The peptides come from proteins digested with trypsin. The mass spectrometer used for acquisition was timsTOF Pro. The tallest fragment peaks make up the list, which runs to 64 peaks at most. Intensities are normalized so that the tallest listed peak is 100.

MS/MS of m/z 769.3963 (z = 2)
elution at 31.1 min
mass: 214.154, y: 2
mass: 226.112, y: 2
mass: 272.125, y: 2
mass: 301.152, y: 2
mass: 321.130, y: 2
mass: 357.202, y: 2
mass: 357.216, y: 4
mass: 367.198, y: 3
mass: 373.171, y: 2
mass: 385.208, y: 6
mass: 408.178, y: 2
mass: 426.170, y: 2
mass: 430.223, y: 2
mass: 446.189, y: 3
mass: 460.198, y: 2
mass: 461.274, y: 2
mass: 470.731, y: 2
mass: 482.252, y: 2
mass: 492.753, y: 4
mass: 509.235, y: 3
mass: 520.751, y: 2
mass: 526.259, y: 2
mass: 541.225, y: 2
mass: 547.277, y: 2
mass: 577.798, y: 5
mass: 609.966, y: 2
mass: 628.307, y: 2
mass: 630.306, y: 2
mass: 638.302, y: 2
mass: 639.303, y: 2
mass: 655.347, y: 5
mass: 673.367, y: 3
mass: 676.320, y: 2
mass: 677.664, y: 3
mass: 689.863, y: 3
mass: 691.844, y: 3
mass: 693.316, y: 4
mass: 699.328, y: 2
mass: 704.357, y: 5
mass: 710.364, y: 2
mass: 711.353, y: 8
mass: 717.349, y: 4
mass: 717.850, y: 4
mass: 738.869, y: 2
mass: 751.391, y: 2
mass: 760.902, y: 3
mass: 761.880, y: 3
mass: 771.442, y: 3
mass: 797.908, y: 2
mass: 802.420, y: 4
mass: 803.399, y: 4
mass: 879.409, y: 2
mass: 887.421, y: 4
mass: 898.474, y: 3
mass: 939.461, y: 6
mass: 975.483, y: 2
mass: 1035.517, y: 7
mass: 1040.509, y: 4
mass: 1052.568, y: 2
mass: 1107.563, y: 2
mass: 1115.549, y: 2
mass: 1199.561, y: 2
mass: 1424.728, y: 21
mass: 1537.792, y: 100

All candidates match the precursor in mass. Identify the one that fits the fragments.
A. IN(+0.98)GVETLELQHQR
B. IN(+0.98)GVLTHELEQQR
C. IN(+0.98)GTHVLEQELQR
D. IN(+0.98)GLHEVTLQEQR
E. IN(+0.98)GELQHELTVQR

The answer is B.

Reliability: 90%
Assigned peaks: internal-N(+0.98)GV (272.13) | b4-H2O (367.20) | b4 (385.21) | internal-HELE (509.24) | y8++ (520.75) | y11++ (655.35) | y5 (673.37) | y12-NH3++ (704.36) | parent-NH3++ (760.90) | y6 (802.42) | y7 (939.46) | y8 (1040.51) | b10 (1107.56) | y12 (1424.73) | parent (1537.79)